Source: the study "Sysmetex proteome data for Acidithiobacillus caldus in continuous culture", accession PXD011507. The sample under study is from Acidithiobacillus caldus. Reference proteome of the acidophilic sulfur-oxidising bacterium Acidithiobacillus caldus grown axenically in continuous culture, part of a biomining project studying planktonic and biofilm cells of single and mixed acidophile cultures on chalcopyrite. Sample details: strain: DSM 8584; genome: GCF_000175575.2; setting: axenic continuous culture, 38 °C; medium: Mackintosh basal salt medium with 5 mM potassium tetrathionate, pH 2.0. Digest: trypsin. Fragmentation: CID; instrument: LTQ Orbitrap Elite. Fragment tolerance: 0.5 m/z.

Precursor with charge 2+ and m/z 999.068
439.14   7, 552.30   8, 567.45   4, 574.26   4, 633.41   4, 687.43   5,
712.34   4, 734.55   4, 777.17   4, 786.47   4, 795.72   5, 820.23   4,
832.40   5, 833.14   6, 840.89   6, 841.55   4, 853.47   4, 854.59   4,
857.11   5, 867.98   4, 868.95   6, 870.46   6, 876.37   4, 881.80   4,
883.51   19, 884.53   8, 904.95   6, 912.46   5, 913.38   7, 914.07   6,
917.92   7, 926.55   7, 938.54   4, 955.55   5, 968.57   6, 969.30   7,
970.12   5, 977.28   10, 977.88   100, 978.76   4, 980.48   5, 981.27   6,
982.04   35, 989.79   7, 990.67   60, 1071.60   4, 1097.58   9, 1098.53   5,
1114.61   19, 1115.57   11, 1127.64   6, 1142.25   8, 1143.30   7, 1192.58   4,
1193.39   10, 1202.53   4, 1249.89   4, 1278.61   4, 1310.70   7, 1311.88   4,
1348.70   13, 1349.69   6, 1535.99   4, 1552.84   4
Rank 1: [Carbamyl]-KISNIRDMLPVLEQVAK, good
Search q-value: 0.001 | Species: Acidithiobacillus caldus | Neutral mass: 1996.121 Da | Stretches of unproven order: K1-I2, S3-D7, M8-L9, Q14-K17
Peak assignments: 574.26 -> y5; 687.43 -> y6; 786.47 -> y7; 853.47 -> b7-NH3; 857.11 -> y15²⁺; 870.46 -> b7; 883.51 -> y8; 884.53 -> y8 13C; 1097.58 -> b9-NH3; 1098.53 -> b9-NH3 13C; 1114.61 -> b9; 1115.57 -> b9 13C; 1127.64 -> y10; 1193.39 -> b10-H2O; 1310.70 -> b11; 1311.88 -> b11 13C; 1552.84 -> b13